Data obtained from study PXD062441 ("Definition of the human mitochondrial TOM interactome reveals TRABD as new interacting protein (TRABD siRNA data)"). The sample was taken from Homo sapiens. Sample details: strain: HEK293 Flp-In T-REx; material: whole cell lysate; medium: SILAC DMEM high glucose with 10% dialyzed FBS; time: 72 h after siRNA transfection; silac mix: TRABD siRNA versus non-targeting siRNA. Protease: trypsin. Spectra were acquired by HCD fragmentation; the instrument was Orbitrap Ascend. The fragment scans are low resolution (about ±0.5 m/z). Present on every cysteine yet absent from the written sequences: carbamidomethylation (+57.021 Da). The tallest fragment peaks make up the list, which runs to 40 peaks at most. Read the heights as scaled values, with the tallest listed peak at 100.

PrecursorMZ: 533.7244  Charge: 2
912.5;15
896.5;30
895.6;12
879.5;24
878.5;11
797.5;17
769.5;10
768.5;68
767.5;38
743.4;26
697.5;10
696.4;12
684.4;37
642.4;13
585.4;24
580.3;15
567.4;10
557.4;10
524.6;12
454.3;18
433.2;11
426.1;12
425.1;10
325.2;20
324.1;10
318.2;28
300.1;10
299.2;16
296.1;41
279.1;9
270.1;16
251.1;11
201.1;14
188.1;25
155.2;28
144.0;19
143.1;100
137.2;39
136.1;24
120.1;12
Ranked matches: {"CYYFDYK[Label:13C(6)15N(2)]": "near certain, 99%"}
Calculated mass: 1065.4357 Da
Cleavages seen: 5 of 6
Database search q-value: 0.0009
Organism: Homo sapiens
Observed mass: 1065.434 Da
Order not fixed by the main ion series: C1-Y2
Matched peaks: 296.1 -> a2+, 137.2 -> y1-H2O+, 155.2 -> y1+, 318.2 -> y2+, 743.4 -> y5+, 136.1 -> Imm-Y, 580.3 -> y4+, 120.1 -> Imm-F, 433.2 -> y3+, 324.1 -> b2+